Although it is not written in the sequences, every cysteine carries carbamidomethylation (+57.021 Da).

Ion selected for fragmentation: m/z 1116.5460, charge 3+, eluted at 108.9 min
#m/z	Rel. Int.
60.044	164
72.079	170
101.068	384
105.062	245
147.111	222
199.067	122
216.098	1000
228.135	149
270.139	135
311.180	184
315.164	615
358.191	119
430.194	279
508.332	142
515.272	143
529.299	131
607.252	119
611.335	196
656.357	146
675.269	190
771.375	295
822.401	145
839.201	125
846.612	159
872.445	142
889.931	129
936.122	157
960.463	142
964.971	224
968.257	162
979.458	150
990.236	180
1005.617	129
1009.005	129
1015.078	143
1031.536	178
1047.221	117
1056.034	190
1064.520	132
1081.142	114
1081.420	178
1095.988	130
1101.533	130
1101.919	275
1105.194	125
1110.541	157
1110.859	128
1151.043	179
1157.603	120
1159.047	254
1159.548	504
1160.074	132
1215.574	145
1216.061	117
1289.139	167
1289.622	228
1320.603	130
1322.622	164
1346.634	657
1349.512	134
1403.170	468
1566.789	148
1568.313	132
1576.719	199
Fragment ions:
m/z 147.111: y1
m/z 822.401: y15++
m/z 964.971: y18++
m/z 1101.533: y20++
m/z 1159.047: y21++
m/z 1215.574: y22++
m/z 1289.139: y23++
m/z 1346.634: y24++
m/z 1403.170: y25++
m/z 1566.789: y28++
m/z 216.098: b2
m/z 315.164: b3
m/z 430.194: b4
m/z 656.357: b6
m/z 771.375: b7
m/z 1031.536: b9
m/z 199.067: b2-NH3
m/z 60.044: a1
m/z 1110.541: prec-H2O+++
m/z 1110.859: prec-NH3+++
m/z 228.135: QV internal
m/z 72.079: immonium V
m/z 1159.548: y21++ M+1
Sequences that fit:
1) SQVDLLDFIDWSGVECLNQSTSHSLANALK (0.90)
Modified residues: only the fixed ones | Formula: C145H227N39O50S | Error: +0.7 ppm | Backbone bonds with an ion: 12 of 29 | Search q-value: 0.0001 | Neutral mass: 3346.616 Da | Order taken from the database: S1-Q2, W11-S12, G13-E15, C16-L29

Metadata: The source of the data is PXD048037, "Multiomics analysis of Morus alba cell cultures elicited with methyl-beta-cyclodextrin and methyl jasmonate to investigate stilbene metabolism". In terms of species, the sample is from Morus alba. Recorded for this sample: material: suspension culture cells; extract: total protein, phenol extraction, tryptic digest. Enzymatic digestion was performed using trypsin. Instrument: 6550 iFunnel Q-TOF LC/MS; fragmentation: CID.